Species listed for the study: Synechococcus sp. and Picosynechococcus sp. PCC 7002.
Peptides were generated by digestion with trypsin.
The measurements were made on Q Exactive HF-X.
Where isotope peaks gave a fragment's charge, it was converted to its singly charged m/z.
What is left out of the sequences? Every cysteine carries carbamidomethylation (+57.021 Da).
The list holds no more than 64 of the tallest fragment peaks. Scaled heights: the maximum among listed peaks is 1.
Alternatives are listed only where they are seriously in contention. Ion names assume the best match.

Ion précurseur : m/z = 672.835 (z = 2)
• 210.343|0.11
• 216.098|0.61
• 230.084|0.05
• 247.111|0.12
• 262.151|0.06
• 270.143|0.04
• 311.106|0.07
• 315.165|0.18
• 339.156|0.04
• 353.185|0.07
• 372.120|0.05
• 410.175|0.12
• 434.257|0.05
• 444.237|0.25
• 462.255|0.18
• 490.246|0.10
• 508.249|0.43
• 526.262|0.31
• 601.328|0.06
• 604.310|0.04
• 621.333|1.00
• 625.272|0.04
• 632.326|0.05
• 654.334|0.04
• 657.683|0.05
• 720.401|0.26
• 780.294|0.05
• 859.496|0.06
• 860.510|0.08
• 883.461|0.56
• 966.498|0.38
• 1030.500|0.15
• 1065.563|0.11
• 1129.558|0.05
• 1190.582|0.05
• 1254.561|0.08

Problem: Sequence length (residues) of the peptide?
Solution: The peptide has 11 residues.

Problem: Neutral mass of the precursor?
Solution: Subtract 1.00728 from the m/z and multiply the result by 2: 1343.655 Da.

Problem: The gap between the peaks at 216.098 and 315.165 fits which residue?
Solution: For a gap of 99.067, the match is valine (V), with residue mass 99.068.

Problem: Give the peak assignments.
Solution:
262.151  y2
621.333  y5
720.401  y6
883.461  y7
1030.500  y8
1129.558  y9
216.098  b2
315.165  b3
625.272  b5
604.310  y5-NH3
966.498  y8-CH4SO
1065.563  y9-CH4SO
247.111  internal VM(+15.99)
311.106  internal M(+15.99)Y
410.175  internal VM(+15.99)Y

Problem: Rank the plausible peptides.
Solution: TNVM(+15.99)YVPYVSR (prob. 99%)

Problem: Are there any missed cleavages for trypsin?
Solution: There are none.

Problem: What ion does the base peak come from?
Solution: m/z 621.333 represents y5, namely the last 5 residues (PYVSR), charge 1+.

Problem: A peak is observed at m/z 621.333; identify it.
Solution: The peak at m/z 621.333 is assigned to y5, which represents the last 5 residues (PYVSR), charge 1+.